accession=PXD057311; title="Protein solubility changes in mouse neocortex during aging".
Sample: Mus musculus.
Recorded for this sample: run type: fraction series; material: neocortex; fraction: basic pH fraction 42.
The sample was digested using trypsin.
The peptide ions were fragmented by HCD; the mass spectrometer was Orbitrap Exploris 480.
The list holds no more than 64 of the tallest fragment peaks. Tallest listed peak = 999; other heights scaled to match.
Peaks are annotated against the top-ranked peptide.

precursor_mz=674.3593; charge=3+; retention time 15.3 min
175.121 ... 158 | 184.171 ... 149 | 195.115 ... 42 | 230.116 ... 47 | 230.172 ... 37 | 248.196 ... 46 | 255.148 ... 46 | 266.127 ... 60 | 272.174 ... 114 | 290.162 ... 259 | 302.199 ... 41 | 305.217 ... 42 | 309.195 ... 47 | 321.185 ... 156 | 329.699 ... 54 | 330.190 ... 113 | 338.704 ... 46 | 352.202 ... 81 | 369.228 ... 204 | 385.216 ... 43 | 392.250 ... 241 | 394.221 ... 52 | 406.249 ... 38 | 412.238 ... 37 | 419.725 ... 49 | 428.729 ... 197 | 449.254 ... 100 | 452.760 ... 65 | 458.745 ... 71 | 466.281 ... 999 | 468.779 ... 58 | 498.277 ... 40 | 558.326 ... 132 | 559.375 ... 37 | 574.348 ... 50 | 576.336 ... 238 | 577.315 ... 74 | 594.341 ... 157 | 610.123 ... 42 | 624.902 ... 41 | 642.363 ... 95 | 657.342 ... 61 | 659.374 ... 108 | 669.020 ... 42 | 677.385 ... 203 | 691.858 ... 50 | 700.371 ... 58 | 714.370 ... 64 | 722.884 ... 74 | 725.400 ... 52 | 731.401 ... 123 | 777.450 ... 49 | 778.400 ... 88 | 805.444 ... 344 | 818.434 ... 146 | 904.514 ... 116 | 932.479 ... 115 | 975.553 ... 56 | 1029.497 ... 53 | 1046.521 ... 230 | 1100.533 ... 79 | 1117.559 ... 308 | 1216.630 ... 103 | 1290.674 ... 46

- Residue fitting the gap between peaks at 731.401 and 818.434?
  The separation is 87.033, consistent with serine (S) at residue mass 87.032.

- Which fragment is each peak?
  175.121  y1+ +R
272.174  y2+ +P
369.228  y3+ +P
466.281  y4+ +P
594.341  y5+ +Q
731.401  y6+ +H
818.434  y7+ +S
932.479  y8+ +N
1046.521  y9+ +N
1117.559  y10+ +A
1216.630  y11+ +V
392.250  b1+ +[TMTpro]-S
576.336  b3+ +PS
677.385  b4+ +T
805.444  b5+ +Q
904.514  b6+ +V
975.553  b7+ +A
1290.674  b10+ +NNS
714.370  b11++ +H
778.400  b12++ +Q
255.148  y2-NH3+
352.202  y3-NH3+
449.254  y4-NH3+
577.315  y5-NH3+
1029.497  y9-NH3+
1100.533  y10-NH3+
558.326  b3-H2O+
659.374  b4-H2O+
777.450  a5+
195.115  internal-PP
230.116  internal-TQ
266.127  internal-HQ
305.217  intact tag

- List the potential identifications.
  [TMTpro]-SPSTQVANNSHQPPPR
Estimated confidence: secure

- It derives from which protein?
  NEDD4-binding protein 1 (N4bp1, Q6A037), residues 797 to 812.

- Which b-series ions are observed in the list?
  b1, b3, b4, b5, b6, b7, b10, b11 and b12.

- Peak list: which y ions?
  y1, y2, y3, y4, y5, y6, y7, y8, y9, y10 and y11.